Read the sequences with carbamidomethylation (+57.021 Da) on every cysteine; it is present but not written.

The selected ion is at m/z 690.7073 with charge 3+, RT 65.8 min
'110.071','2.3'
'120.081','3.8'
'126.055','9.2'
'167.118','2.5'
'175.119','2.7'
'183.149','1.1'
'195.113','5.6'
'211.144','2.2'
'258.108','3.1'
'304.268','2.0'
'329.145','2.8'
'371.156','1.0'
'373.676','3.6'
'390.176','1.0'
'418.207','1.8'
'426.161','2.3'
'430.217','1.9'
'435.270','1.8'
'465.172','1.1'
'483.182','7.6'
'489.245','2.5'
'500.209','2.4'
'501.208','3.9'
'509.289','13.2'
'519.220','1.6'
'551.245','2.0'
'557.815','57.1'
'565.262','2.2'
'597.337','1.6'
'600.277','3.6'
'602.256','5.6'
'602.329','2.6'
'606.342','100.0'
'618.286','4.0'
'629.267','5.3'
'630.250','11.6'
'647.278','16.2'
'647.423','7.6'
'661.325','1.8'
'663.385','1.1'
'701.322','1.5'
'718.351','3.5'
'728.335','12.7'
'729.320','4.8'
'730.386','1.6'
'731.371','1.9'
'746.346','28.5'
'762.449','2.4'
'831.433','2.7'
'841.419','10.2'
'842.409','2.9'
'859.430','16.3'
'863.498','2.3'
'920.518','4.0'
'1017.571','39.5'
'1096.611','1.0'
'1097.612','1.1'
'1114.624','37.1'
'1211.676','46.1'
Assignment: QEAGGGFVLPPPGTDLVFLR
P(correct): 99%
Modifications: none | Share of listed intensity explained: 89% | Bond coverage: 14 of 19 | From protein: Methyl-CpG-binding domain protein 1 (MBD1, Q9UIS9) | Location: 441-460 | Protein's organism: Homo sapiens | Precursor neutral mass: 2069.100 Da
What each peak is:
'110.071','2.3' [?]
'120.081','3.8' [imm. F]
'126.055','9.2' [?]
'167.118','2.5' [int. PP-CO]
'175.119','2.7' [y1]
'183.149','1.1' [int. LP-CO]
'195.113','5.6' [int. PP]
'211.144','2.2' [int. LP]
'258.108','3.1' [b2]
'304.268','2.0' [?]
'329.145','2.8' [b3]
'371.156','1.0' [int. PGTD]
'373.676','3.6' [?]
'390.176','1.0' [?]
'418.207','1.8' [?]
'426.161','2.3' [b5-NH3]
'430.217','1.9' [?]
'435.270','1.8' [y3]
'465.172','1.1' [?]
'483.182','7.6' [b6-NH3]
'489.245','2.5' [?]
'500.209','2.4' [b6]
'501.208','3.9' [?]
'509.289','13.2' [y9^2]
'519.220','1.6' [?]
'551.245','2.0' [?]
'557.815','57.1' [y10^2]
'565.262','2.2' [int. PPPGTD]
'597.337','1.6' [y11-H2O^2]
'600.277','3.6' [?]
'602.256','5.6' [?]
'602.329','2.6' [?]
'606.342','100.0' [y11^2]
'618.286','4.0' [?]
'629.267','5.3' [b7-H2O]
'630.250','11.6' [b7-NH3]
'647.278','16.2' [b7]
'647.423','7.6' [y5]
'661.325','1.8' [?]
'663.385','1.1' [?]
'701.322','1.5' [?]
'718.351','3.5' [a8]
'728.335','12.7' [b8-H2O]
'729.320','4.8' [b8-NH3]
'730.386','1.6' [?]
'731.371','1.9' [?]
'746.346','28.5' [b8]
'762.449','2.4' [y6]
'831.433','2.7' [a9]
'841.419','10.2' [b9-H2O]
'842.409','2.9' [b9-NH3]
'859.430','16.3' [b9]
'863.498','2.3' [y7]
'920.518','4.0' [y8]
'1017.571','39.5' [y9]
'1096.611','1.0' [y10-H2O]
'1097.612','1.1' [y10-H2O 13C]
'1114.624','37.1' [y10]
'1211.676','46.1' [y11]

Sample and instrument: The sample is from Homo sapiens. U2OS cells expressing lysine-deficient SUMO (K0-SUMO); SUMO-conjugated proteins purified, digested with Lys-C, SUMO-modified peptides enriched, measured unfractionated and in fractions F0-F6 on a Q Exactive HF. Experimental condition: strain: U2OS; material: cells; extract: SUMO-modified peptides enriched; method: Q Exactive HF, fractionated; fraction: fraction 5. These are HCD spectra.